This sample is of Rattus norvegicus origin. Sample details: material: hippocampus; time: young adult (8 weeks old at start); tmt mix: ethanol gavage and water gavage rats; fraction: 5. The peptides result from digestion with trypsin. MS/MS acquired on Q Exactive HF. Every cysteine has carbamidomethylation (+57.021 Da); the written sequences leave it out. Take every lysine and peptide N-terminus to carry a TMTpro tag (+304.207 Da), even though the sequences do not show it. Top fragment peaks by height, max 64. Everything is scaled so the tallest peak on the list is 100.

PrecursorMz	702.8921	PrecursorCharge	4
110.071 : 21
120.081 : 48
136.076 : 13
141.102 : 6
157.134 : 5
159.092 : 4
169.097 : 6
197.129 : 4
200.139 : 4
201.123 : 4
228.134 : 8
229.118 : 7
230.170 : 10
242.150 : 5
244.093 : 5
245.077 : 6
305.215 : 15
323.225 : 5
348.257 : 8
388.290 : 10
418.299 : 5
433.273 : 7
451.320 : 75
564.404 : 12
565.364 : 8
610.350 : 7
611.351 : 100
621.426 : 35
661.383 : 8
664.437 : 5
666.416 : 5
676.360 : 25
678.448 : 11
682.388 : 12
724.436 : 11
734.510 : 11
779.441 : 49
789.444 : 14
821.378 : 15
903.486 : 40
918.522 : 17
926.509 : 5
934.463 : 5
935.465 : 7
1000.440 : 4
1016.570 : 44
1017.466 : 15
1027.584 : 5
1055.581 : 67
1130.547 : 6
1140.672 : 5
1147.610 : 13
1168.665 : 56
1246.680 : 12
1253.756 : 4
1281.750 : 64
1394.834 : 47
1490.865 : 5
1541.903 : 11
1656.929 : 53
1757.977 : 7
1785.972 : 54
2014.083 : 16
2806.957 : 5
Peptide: LGAN(deam)SGLHIIIFDEIDAICK, 95%
Modifications: deamidation on N4; Calculated mass: 2807.5388 Da; Mass error: +0.2 ppm; Matched intensity: 60%; Cleavages seen: 14 of 19; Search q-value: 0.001
Matched peaks: 110.071 imm. H, 120.081 imm. F, 201.123 int. ID-CO, 229.118 int. ID, 244.093 int. GAN(deam), 245.077 int. DE, 305.215 tag ion, 418.299 b_1, 451.320 y_1, 611.351 y_2, 661.383 b_4, 724.436 y_3, 918.522 b_7, 1027.584 a_8, 1055.581 b_8, 1140.672 a_9, 1168.665 b_9, 1253.756 a_10, 1281.750 b_10, 1394.834 b_11, 1541.903 b_12, 1656.929 b_13, 1757.977 a_14, 1785.972 b_14, 2014.083 b_16